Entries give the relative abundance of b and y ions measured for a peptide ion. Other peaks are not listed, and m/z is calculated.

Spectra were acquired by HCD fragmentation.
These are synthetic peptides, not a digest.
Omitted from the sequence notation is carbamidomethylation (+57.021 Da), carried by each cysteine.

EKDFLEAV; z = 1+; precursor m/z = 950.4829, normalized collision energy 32
118.086	120	y1
189.123	110	y2
258.145	470	b2
318.166	110	y3
373.172	999	b3
520.240	549	b4
633.324	500	b5
762.367	310	b6
833.404	340	b7

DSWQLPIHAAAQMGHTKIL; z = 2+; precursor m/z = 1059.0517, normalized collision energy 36
203.066	137	b2
245.186	78	y2
373.281	274	y3
389.146	823	b3
474.329	157	y4
517.204	999	b4
611.388	137	y5
630.288	470	b5
639.343	235	y12²⁺
668.409	118	y6
727.341	137	b6
744.411	215	y14²⁺
799.449	176	y7
800.953	59	y15²⁺
822.391	137	b15²⁺
840.425	59	b7
872.915	78	b16²⁺
927.508	118	y8
936.962	196	b17²⁺
977.484	235	b8
993.504	78	b18²⁺
998.545	196	y9
1048.521	157	b9
1069.582	294	y10
1119.558	137	b10
1140.619	313	y11
1190.595	98	b11
1277.678	313	y12
1318.654	78	b12
1487.815	490	y14

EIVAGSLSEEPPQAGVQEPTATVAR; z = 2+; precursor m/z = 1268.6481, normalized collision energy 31
175.119	20	y1
243.134	70	b2
246.156	30	y2
342.202	50	b3
345.224	10	y3
446.272	40	y4
470.261	20	b5
517.309	20	y5
557.293	60	b6
712.878	40	y14²⁺
715.410	290	y7
757.409	10	b8
761.405	599	y15²⁺
844.452	110	y8
972.511	120	y9
1015.494	40	b10
1071.579	30	y10
1128.601	220	y11
1199.638	140	y12
1327.696	20	y13
1424.749	140	y14
1521.802	999	y15
1650.845	120	y16
1779.887	60	y17
1866.919	90	y18